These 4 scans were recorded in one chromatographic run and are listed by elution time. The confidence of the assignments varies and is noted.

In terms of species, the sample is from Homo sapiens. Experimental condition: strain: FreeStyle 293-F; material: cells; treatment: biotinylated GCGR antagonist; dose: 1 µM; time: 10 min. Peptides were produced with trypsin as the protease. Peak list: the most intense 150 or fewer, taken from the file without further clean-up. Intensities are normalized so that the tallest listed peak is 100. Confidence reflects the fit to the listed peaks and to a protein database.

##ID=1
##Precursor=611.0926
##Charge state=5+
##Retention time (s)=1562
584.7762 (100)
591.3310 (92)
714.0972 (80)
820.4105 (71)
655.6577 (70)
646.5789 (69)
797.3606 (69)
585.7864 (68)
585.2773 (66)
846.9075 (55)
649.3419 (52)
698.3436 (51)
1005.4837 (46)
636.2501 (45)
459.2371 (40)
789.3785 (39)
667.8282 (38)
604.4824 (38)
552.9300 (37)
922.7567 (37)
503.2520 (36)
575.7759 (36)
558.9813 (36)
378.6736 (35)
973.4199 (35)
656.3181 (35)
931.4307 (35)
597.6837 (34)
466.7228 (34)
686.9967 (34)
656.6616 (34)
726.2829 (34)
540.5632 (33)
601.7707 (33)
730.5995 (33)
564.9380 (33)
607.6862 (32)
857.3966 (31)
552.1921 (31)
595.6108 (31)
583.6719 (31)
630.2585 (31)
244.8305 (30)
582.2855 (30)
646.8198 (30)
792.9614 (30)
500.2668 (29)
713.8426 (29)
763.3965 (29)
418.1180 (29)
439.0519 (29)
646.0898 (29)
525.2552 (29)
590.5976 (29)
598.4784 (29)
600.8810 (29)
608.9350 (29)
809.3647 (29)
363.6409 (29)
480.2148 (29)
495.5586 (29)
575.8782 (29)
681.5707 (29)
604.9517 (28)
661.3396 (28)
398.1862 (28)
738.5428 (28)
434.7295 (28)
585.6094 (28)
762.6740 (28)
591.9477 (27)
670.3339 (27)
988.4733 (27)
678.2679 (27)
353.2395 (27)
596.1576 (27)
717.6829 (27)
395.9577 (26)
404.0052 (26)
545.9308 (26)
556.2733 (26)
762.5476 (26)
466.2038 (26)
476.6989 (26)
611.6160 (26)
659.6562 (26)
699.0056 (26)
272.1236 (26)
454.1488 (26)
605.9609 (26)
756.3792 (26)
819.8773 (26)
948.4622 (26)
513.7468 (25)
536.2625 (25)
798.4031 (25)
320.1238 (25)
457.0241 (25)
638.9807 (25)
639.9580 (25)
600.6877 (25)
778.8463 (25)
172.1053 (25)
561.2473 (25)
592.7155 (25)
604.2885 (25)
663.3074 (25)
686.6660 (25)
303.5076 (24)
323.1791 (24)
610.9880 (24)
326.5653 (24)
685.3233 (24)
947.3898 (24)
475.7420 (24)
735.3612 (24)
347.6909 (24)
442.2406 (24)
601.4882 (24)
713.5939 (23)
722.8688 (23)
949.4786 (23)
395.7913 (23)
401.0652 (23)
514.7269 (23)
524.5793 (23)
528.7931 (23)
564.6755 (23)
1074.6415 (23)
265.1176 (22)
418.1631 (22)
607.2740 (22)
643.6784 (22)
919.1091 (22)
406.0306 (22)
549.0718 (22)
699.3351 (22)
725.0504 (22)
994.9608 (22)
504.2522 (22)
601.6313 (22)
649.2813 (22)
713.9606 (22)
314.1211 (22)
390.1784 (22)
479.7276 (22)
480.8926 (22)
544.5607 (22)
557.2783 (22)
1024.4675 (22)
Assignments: 272.1236 int GVD | 503.2520 y8++ | 564.9380 y14+++ | 575.7759 y9-H2O++ | 584.7762 y9++ | 585.2773 y9++ 13C | 591.3310 y4 | 595.6108 b18+++ | 607.2740 b13-H2O++ | 607.6862 precursor-NH3^5 | 655.6577 y17+++ | 717.6829 y19+++ | 789.3785 y13-H2O++ | 820.4105 y6 | 846.9075 y14++ | 857.3966 b17++ | 931.4307 y7-NH3 | 948.4622 y7 | 988.4733 y8-NH3 | 1005.4837 y8
First choice: NSSYVHGGVDASGKPQEAVYGQNDIH[Carbamidomethyl]HK
Match confidence: long shot, 20%
Alternatives: NSSYVHGGVDASGKPQEAVYGQNDIHH[Carbamidomethyl]K [long shot, 20%]
Positional isomers that this scan does not fully resolve.
Precursor neutral mass: 3050.427 Da

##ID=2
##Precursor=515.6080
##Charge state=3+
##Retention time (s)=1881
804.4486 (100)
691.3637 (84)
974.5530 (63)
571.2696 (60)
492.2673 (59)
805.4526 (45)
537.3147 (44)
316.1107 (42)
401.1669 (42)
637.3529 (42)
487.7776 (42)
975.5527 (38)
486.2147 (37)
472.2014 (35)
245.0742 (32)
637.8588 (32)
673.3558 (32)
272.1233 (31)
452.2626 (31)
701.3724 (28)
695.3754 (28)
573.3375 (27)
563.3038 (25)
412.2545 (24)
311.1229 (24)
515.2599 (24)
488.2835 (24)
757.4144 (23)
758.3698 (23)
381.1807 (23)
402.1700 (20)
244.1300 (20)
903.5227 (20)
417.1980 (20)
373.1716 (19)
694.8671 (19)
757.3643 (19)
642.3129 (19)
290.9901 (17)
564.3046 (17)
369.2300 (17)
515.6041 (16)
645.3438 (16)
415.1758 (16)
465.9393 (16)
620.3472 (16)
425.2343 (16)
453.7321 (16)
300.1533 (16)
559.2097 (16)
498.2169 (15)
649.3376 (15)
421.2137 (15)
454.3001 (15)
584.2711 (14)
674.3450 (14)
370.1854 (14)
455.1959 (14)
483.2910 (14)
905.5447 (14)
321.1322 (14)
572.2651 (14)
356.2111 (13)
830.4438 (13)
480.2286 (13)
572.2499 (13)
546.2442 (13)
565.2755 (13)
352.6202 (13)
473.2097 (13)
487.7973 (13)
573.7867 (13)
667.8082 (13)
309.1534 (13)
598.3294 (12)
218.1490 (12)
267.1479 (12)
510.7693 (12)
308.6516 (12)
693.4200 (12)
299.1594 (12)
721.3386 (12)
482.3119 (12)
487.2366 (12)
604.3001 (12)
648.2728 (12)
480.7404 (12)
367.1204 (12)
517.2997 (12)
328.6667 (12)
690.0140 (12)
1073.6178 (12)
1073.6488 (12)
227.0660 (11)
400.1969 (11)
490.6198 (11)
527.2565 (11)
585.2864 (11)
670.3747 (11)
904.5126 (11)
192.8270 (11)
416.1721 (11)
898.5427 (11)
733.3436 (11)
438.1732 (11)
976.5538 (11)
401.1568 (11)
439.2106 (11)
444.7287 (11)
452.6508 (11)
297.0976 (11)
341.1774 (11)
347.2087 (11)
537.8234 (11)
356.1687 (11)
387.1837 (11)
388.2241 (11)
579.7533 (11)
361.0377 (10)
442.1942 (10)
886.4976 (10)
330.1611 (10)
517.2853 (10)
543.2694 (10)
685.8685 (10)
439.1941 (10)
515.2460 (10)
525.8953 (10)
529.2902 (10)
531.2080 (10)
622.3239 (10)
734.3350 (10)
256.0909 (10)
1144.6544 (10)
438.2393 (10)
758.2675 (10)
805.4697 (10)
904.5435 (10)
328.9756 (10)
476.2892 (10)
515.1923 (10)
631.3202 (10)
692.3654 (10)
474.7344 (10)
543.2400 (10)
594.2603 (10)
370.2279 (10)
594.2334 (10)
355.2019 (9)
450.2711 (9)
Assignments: 218.1490 y2 | 244.1300 a2 | 272.1233 b2 | 300.1533 int EAV | 373.1716 a3 | 401.1669 b3 | 402.1700 b3 13C | 412.2545 int AVLQ | 417.1980 int AHHA | 452.2626 y8++ | 472.2014 b4 | 487.7776 y9++ | 488.2835 y9++ 13C | 492.2673 y4 | 537.3147 y10++ | 563.3038 y5 | 564.3046 y5 13C | 571.2696 b5 | 637.3529 y12++ | 637.8588 y12++ 13C | 642.3129 b6 | 674.3450 y6-NH3 | 685.8685 y13-H2O++ | 691.3637 y6 | 692.3654 y6 13C | 694.8671 y13++ | 804.4486 y7 | 805.4526 y7 13C | 886.4976 y8-NH3 | 903.5227 y8 | 974.5530 y9 | 975.5527 y9 13C | 976.5538 y9 13C2 | 1073.6178 y10 | 1144.6544 y11
First choice: [Carbamidomethyl]-VDEAVAVLQAHHAK
Match confidence: very likely, 90%
PTMs: carbamidomethylation on the N-terminus; Elemental formula: C67H109N21O21; Calculated mass: 1543.8107 Da; Bonds covered: 11 of 13; Precursor neutral mass: 1543.802 Da; Order not fixed by the main ion series: A13-K14

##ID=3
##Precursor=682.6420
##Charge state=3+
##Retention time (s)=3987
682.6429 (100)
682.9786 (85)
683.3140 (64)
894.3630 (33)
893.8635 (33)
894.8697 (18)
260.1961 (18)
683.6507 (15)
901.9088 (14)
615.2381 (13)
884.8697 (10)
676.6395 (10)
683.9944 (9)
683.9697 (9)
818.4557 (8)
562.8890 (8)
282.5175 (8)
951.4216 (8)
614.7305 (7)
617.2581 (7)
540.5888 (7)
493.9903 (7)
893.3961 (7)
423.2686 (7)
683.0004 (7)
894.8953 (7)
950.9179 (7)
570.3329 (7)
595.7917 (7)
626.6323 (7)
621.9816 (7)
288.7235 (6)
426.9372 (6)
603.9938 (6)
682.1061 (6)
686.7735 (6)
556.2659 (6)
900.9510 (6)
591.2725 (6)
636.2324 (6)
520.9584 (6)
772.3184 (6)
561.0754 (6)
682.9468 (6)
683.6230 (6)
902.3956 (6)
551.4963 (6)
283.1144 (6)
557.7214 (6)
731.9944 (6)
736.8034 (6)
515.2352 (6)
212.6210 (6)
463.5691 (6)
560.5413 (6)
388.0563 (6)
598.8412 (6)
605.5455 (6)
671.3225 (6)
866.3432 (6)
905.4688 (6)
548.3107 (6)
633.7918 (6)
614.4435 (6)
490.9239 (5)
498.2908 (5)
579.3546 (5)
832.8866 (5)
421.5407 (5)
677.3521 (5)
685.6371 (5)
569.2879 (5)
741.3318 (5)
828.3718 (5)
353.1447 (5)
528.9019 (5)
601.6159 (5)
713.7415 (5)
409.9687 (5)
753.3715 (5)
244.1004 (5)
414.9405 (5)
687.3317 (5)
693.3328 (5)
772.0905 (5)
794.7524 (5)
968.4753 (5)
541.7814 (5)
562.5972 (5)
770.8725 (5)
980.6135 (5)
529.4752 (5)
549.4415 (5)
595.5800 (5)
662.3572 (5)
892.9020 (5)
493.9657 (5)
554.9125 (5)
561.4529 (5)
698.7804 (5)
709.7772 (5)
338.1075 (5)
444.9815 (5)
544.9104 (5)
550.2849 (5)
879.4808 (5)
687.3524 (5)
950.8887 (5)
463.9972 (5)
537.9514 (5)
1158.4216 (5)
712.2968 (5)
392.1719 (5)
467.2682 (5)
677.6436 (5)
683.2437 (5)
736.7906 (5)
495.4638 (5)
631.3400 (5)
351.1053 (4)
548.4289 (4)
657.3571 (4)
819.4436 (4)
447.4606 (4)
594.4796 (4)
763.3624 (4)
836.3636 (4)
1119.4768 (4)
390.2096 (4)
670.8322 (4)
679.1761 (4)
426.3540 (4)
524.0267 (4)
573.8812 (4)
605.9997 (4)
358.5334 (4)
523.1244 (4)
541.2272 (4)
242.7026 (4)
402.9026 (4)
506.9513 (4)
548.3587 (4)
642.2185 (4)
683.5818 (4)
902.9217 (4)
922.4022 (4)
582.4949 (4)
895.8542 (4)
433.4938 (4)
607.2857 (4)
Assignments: 260.1961 y2 | 633.7918 y12-NH3++ | 676.6395 precursor-H2O+++ | 682.6429 precursor+++ | 682.9786 precursor+++ 13C | 683.3140 precursor+++ 13C2 | 683.6507 precursor+++ 13C3 | 818.4557 y8 | 828.3718 y16++ | 892.9020 y17-H2O++ | 893.3961 y17-NH3++ | 901.9088 y17++
First choice: GWFDAEGQALDGVSISDLK with a calcium ion in place of two protons (+37.947 Da); the site is not settled
Match confidence: toss-up, 40%
Precursor neutral mass: 2044.904 Da

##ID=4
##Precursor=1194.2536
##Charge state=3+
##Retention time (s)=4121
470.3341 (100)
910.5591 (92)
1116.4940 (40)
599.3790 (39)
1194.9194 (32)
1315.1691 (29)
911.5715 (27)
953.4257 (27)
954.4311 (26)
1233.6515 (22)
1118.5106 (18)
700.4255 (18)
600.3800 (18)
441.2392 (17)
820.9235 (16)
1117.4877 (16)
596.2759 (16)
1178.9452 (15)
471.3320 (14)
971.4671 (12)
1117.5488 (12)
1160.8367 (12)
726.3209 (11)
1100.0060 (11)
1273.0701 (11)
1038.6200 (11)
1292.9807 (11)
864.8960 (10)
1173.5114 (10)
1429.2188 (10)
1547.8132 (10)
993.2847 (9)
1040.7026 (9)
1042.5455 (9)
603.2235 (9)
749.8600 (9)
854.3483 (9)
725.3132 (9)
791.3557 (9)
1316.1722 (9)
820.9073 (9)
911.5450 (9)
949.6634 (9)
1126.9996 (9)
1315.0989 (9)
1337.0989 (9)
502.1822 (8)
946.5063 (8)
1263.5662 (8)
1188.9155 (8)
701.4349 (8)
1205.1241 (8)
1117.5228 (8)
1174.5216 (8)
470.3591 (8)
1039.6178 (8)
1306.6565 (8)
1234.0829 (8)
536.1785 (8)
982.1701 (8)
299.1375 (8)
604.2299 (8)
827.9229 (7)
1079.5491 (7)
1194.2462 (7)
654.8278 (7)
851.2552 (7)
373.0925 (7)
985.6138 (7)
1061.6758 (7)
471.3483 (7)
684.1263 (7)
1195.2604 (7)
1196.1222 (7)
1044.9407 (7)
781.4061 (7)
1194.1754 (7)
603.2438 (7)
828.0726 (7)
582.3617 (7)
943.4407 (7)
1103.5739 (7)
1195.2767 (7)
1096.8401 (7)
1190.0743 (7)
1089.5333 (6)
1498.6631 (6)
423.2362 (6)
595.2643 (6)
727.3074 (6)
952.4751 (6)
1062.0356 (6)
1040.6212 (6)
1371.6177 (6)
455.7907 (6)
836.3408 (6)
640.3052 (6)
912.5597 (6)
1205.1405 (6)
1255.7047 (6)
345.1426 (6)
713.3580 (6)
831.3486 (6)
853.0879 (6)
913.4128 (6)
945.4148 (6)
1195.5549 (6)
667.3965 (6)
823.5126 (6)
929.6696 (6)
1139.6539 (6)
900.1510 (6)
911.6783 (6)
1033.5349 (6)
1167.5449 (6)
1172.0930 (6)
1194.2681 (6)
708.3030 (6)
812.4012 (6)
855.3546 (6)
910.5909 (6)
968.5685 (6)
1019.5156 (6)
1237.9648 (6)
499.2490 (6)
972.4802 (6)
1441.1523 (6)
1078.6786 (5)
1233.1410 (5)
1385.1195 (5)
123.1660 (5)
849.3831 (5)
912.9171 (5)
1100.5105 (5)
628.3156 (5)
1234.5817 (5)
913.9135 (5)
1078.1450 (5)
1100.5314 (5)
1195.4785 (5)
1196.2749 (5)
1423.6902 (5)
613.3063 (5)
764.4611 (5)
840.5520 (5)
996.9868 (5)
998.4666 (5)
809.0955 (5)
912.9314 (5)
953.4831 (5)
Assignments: 299.1375 a2 | 345.1426 int DTQ | 455.7907 y8++ | 470.3341 y4 | 502.1822 int QEED | 596.2759 b5 | 599.3790 y5 | 600.3800 y5 13C | 700.4255 y6 | 701.4349 y6 13C | 725.3132 b6 | 812.4012 y14-NH3++ | 820.9235 y14++ | 836.3408 b7-H2O | 854.3483 b7 | 855.3546 b7 13C | 910.5591 y8 | 953.4257 b8 | 954.4311 b8 13C | 1033.5349 y18-NH3++ | 1038.6200 y9 | 1039.6178 y9 13C | 1040.6212 y9 13C2 | 1116.4940 b9 | 1117.4877 b9 13C | 1139.6539 y10 | 1173.5114 b10 | 1174.5216 b10 13C | 1196.1222 y21-NH3++ | 1233.1410 y22++ | 1498.6631 b13
First choice: YYPTAEEVYGPEVETIVQEEDTQPLTEPIIK
Match confidence: very likely, 90%
PTMs: none; Elemental formula: C162H246N34O57; Calculated mass: 3579.7396 Da; Bonds covered: 14 of 30; Precursor neutral mass: 3579.739 Da; Order not fixed by the main ion series: Y1-A5, P11-V13, E14-V17, Q18-D21, P24-L25, P28-K31